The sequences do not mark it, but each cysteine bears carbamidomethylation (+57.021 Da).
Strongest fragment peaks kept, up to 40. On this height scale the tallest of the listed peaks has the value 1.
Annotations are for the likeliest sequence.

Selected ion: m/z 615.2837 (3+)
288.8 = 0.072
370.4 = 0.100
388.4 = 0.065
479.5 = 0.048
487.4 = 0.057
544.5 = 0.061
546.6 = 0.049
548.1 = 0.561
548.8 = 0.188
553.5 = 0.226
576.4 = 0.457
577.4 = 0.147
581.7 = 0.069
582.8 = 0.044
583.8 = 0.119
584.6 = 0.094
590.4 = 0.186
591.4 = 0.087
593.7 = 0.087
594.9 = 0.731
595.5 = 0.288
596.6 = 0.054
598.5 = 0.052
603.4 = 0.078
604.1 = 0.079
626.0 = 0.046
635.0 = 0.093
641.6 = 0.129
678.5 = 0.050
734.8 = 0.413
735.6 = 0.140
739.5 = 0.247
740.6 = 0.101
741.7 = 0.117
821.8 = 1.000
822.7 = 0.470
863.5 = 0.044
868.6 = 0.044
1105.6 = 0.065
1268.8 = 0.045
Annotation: nothing assigned
Likeliest peptide: unknown

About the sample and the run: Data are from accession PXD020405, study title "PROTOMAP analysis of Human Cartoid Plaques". Derived from Homo sapiens. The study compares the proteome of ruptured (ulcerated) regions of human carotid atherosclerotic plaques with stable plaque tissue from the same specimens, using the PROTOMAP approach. Sample conditions: material: carotid atherosclerotic plaque tissue; clinical group: carotid atherosclerosis; method: SDS-PAGE in-gel tryptic digest, label-free LC-MS/MS; fraction: gel band 3. The digest was prepared with trypsin. MS2 fragmentation method: CID. Expect fragment mass errors of up to 0.5 m/z.